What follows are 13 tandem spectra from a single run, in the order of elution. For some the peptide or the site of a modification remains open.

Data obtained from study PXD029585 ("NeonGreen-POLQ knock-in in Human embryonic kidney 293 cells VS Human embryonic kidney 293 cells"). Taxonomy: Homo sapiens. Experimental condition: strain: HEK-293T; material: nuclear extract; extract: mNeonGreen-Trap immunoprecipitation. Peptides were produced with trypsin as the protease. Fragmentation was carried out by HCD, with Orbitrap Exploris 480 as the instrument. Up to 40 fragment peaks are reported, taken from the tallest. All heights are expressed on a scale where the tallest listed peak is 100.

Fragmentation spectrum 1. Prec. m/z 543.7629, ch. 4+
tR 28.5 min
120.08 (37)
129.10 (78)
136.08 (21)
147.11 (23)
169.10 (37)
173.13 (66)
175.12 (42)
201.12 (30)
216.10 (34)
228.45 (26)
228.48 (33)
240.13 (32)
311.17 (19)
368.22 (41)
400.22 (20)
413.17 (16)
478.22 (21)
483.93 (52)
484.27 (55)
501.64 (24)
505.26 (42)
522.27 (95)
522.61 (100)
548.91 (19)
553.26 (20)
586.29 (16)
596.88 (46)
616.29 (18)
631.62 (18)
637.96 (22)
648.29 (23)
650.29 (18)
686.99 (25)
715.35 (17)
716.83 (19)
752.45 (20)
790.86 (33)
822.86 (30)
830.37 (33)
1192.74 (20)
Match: not identified

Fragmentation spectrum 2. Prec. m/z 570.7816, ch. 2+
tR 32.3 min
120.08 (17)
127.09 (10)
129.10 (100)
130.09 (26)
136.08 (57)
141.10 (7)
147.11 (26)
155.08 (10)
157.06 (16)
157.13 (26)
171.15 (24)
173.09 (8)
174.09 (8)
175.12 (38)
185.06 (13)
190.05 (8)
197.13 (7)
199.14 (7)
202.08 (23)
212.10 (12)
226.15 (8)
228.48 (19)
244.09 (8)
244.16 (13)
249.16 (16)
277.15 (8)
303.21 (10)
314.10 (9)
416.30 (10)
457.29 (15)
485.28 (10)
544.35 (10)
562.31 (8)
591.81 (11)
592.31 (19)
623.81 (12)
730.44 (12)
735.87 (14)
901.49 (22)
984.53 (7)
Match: no confident match

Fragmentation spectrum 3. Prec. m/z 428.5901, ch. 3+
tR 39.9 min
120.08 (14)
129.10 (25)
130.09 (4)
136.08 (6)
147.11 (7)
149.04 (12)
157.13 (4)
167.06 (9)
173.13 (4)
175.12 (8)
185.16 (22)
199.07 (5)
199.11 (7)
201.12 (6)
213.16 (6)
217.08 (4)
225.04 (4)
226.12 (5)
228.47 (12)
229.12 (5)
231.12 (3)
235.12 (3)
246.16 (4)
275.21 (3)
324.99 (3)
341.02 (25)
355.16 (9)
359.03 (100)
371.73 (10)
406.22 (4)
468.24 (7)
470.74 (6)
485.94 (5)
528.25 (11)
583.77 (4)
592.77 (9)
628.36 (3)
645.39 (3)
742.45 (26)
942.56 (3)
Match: unassigned

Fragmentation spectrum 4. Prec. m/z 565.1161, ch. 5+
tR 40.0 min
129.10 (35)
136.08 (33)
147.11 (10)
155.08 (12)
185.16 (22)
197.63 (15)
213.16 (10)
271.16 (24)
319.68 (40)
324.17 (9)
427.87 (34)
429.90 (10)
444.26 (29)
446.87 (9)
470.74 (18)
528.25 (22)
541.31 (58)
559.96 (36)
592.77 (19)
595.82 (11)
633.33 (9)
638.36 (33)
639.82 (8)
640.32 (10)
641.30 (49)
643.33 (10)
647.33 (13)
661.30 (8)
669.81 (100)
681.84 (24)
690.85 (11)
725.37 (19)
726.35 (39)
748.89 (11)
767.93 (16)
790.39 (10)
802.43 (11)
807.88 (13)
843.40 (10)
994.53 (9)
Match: ARPPPPSTLLRPHNPPGPVPM(+15.99)APRPR
ID confidence: toss-up
Explained peaks: y12+++ = 429.90; y11++ = 595.82; b14++ = 767.93

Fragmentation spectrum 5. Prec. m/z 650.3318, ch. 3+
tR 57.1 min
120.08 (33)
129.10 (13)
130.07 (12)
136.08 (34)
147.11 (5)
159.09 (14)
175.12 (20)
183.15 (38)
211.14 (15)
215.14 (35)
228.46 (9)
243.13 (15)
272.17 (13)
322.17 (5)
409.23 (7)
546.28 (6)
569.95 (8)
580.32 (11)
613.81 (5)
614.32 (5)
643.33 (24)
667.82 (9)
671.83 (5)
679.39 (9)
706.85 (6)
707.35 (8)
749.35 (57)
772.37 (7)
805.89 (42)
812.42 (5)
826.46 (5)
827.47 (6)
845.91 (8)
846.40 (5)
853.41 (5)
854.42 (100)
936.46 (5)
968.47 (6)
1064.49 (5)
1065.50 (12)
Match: no confident match

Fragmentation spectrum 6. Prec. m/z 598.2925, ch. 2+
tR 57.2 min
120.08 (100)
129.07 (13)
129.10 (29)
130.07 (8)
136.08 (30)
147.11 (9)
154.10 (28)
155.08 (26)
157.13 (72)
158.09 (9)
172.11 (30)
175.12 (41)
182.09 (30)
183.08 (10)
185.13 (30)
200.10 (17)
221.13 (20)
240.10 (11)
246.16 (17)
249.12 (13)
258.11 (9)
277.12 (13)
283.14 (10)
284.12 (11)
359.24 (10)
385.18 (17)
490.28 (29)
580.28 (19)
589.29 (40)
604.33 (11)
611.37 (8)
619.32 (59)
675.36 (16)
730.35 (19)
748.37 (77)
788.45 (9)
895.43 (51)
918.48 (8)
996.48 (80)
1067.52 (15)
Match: none found

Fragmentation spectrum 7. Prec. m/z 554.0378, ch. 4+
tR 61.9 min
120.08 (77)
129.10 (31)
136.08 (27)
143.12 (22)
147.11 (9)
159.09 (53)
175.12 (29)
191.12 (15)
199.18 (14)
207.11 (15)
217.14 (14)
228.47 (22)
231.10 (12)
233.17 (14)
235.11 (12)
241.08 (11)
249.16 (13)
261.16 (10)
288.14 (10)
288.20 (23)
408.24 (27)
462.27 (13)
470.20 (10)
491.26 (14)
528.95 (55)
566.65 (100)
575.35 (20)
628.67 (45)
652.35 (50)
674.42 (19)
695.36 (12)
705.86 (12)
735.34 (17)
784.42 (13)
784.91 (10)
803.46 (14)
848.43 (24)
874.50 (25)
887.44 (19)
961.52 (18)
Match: EEAWLLNREQELREEIR
ID confidence: very likely
Theoretical neutral mass: 2212.1236 Da
Precursor mass error: -0.7 ppm
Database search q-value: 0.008
Stretches of unproven order: N7-E11, L12-E15
Explained peaks: imm W = 159.09; y1 = 175.12; a2 = 231.10; b2-H2O = 241.08; y2 = 288.20; y6++ = 408.24; y11+++ = 491.26; y12+++ = 528.95; y13+++ = 566.65; y14+++ = 628.67; y15+++ = 652.35

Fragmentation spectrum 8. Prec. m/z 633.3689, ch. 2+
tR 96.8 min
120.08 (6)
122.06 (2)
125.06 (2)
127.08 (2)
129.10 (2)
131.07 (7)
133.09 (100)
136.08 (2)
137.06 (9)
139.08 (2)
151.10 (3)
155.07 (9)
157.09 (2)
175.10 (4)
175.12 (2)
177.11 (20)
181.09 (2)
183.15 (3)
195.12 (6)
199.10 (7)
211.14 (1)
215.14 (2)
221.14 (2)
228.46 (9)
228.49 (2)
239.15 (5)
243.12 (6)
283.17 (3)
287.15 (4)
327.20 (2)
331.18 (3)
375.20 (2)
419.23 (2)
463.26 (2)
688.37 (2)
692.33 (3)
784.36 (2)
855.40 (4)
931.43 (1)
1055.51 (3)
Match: not identified

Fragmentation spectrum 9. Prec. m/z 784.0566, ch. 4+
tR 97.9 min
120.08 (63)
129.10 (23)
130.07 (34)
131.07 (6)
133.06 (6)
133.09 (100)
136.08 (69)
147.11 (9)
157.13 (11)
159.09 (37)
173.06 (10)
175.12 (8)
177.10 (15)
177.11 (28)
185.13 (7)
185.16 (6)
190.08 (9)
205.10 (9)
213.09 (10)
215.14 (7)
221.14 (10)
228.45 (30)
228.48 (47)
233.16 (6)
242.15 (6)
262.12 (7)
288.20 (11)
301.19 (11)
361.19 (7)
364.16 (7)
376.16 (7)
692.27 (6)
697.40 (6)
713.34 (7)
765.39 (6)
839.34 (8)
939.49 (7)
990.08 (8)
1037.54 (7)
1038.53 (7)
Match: no peptide assigned

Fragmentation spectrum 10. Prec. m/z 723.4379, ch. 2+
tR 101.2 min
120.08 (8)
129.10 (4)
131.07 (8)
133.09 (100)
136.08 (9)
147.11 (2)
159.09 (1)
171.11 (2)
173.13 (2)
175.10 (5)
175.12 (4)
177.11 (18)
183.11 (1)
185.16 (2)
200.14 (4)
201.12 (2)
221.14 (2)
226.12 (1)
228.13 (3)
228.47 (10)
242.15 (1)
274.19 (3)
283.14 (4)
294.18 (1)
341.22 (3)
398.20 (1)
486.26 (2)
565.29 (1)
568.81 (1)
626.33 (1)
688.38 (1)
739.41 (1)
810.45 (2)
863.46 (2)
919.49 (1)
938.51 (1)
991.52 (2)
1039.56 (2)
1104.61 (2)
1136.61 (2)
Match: no peptide assigned

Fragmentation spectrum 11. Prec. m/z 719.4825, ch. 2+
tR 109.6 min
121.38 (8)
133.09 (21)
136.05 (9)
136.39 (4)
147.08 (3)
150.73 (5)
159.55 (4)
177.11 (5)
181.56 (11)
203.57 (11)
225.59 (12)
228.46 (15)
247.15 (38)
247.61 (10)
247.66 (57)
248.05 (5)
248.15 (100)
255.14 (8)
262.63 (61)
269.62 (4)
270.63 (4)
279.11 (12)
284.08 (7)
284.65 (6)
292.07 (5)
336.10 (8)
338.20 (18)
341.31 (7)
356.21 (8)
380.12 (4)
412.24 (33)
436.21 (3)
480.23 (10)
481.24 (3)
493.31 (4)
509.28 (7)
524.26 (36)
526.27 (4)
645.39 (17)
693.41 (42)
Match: unidentified

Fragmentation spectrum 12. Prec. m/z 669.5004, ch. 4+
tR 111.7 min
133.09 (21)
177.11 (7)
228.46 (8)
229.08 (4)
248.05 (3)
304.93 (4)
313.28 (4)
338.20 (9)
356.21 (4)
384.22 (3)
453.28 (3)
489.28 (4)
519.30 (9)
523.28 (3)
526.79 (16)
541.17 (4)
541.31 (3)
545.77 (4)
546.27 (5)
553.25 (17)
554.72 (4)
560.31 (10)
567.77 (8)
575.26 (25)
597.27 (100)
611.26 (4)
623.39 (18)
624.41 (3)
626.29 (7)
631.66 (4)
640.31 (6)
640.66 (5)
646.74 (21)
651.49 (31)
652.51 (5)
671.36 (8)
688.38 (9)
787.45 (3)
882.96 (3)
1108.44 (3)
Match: none found

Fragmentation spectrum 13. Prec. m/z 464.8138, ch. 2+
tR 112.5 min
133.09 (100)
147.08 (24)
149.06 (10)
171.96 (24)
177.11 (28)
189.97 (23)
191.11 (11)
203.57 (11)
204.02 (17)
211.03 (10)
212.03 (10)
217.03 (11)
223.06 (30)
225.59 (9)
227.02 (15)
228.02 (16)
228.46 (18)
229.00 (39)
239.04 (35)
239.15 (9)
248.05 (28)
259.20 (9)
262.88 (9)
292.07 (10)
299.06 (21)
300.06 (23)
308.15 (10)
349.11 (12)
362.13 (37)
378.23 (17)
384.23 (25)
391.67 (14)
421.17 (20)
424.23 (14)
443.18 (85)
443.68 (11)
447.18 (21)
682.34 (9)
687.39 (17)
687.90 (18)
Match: none found